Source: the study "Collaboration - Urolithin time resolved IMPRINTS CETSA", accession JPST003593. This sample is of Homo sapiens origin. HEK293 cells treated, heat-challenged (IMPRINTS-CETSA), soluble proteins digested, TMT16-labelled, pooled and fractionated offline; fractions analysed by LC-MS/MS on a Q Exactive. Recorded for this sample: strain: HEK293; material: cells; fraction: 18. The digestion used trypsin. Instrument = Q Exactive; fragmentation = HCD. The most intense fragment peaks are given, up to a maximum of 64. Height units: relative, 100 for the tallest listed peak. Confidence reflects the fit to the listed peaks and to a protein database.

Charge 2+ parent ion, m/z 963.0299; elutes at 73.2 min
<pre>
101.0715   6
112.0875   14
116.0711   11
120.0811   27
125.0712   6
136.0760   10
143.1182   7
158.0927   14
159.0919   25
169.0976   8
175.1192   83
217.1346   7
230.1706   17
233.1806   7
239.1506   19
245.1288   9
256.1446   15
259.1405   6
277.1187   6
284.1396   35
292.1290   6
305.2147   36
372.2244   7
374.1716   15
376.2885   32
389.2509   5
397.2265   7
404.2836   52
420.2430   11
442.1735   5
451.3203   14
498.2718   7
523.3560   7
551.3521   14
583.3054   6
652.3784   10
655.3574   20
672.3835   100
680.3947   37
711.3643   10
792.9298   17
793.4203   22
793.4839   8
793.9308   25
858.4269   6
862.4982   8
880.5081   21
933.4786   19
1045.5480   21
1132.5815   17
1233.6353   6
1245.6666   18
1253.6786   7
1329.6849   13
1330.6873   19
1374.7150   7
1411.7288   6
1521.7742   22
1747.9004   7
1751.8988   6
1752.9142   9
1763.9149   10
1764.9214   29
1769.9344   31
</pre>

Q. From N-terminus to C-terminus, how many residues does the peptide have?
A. Length: 13 residues.

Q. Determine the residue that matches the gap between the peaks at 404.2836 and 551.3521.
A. gap=147.0685; residue=phenylalanine (F); residue mass=147.0684

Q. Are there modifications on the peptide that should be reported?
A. Yes. On the peptide: a TMTpro tag on the N-terminus.

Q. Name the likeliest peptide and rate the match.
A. [TMTpro]-VFEISPFEPWITR
How sure: 0.99

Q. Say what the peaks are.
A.
ion	m/z
y1	175.1192
y3	389.2509
y5	672.3835
y8	1045.5480
y9	1132.5815
y10	1245.6666
y11	1374.7150
y12	1521.7742
b1	404.2836
b2	551.3521
b3	680.3947
b4	793.4839
b5	880.5081
b8	1253.6786
y1-17	158.0927
y2-17	259.1405
y3-17	372.2244
y5-17	655.3574
b5-18	862.4982
a1	376.2885
a2	523.3560
internal-PF-28	217.1346
internal-PF	245.1288
internal-PW-28	256.1446
internal-FE	277.1187
internal-PW	284.1396
internal-PFE	374.1716
internal-PWI	397.2265
internal-PWIT	498.2718
Imm-R-17	112.0875
Imm-F	120.0811
Imm-W	159.0919
whole tag	305.2147